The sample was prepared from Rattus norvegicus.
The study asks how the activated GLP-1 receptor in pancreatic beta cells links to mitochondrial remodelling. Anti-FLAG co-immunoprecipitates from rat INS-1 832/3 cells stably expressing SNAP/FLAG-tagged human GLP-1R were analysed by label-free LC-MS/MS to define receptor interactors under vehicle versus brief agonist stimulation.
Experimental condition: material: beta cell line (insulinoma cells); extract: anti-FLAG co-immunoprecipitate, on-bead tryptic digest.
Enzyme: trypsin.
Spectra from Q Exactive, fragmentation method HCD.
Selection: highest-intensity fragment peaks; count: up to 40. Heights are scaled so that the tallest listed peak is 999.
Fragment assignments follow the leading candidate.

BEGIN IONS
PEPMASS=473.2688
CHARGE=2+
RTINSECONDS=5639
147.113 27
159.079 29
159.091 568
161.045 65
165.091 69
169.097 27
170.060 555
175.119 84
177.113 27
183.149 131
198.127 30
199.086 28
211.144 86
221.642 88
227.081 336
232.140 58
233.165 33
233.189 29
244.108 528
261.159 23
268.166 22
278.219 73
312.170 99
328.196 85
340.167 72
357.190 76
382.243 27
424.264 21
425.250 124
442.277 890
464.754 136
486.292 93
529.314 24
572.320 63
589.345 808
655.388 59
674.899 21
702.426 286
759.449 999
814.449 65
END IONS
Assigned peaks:
y7	759.449
y4	442.277
y5	589.345
Imm-W	159.091
b2	244.108
y6	702.426
parent-NH3++	464.754
PI-CO internal	183.149
y4-NH3	425.250
y4++	221.642
PI internal	211.144
y3-NH3	328.196
y1	175.119
b3	357.190
y5-NH3	572.320
y2	232.140
IF-CO internal	233.165
IF internal	261.159
PIG internal	268.166
y4-H2O	424.264
Top hit: WGIFPIGR (99%)
Formula: C47H68N12O9
Precursor error: -0.2 ppm
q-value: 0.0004
Stretches of unproven order: P5-I6